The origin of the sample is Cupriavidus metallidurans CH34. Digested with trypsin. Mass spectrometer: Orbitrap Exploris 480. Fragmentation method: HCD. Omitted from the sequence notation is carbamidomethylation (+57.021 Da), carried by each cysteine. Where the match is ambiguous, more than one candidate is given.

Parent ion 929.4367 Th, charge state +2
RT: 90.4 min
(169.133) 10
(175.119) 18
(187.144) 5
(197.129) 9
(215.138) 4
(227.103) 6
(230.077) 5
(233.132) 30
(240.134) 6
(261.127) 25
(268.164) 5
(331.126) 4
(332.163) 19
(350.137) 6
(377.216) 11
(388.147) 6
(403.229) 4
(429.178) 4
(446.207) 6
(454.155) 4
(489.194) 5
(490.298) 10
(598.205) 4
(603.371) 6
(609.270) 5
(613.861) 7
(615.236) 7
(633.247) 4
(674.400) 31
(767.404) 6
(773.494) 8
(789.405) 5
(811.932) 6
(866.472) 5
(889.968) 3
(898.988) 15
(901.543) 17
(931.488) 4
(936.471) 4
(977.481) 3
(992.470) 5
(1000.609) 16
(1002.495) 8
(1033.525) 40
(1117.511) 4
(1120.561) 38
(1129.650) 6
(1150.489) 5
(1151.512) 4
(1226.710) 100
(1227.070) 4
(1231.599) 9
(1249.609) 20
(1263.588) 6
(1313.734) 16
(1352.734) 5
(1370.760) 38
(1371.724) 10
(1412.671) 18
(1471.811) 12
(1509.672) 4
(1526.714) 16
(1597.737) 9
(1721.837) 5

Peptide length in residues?
16 residues long.

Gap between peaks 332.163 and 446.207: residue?
Spacing 114.044 -> asparagine (N), residue mass 114.043.

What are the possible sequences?
M(ox)LANYESPFDATVVER (0.99)

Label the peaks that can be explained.
175.119,y1
197.129,b2-CH4SO
233.132,a2
261.127,b2
268.164,b3-CH4SO
332.163,b3
403.229,y3
429.178,b4-NH3
446.207,b4
609.270,b5
789.405,y7
936.471,y8
1033.525,y9
1120.561,y10
1231.599,y11-H2O
1249.609,y11
1412.671,y12
1509.672,y13-NH3
1526.714,y13
1597.737,y14
Apparently also in the isolation window: GTNDTGSPEVQVALLTTR, charge 2, m/z 929.98; its peaks: y3 377.216, b4 388.147, b5 489.194, y4 490.298, b7 633.247, y8 901.543, y9 1000.609, y10 1129.650, y11 1226.710, y12 1313.734, y13 1370.760, y14 1471.811